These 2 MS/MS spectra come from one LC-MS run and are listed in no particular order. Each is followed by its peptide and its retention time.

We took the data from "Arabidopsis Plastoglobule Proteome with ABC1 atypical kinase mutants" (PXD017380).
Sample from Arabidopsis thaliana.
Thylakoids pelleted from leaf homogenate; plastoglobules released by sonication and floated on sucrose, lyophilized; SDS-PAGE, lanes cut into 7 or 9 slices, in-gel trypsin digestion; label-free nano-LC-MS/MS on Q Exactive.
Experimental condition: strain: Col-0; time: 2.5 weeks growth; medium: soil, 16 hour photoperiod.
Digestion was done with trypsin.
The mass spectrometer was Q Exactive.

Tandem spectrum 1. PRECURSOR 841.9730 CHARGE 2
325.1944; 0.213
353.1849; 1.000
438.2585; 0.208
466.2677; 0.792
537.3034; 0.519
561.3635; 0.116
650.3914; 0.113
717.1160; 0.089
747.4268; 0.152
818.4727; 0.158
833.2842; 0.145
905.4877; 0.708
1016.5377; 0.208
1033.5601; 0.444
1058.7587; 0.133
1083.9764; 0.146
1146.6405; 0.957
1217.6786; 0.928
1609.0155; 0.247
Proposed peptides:
* (pyro)-QGIALALQSAADVLTTK - secure
Matched peaks: 353.1849 [b4] | 1146.6405 [y11] | 1217.6786 [y12] | 466.2677 [b5] | 905.4877 [y9] | 537.3034 [b6] | 1033.5601 [y10] | 1016.5377 [y10-NH3] | 818.4727 [y8] | 747.4268 [y7] | 561.3635 [y5] | 650.3914 [b7]
RT: 51.4 min

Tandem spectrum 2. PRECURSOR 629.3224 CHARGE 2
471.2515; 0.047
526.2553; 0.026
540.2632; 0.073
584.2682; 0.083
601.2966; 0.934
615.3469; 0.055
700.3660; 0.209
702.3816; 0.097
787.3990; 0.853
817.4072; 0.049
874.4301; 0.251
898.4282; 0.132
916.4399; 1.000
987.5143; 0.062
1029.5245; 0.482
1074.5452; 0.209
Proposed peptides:
* DIIESVPEAER - secure
Matched peaks: 916.4399 [y8] | 601.2966 [y5] | 787.3990 [y7] | 1029.5245 [y9] | 700.3660 [y6] | 898.4282 [y8-H2O] | 584.2682 [y5-NH3] | 540.2632 [b5-H2O] | 471.2515 [b4]
RT: 33.8 min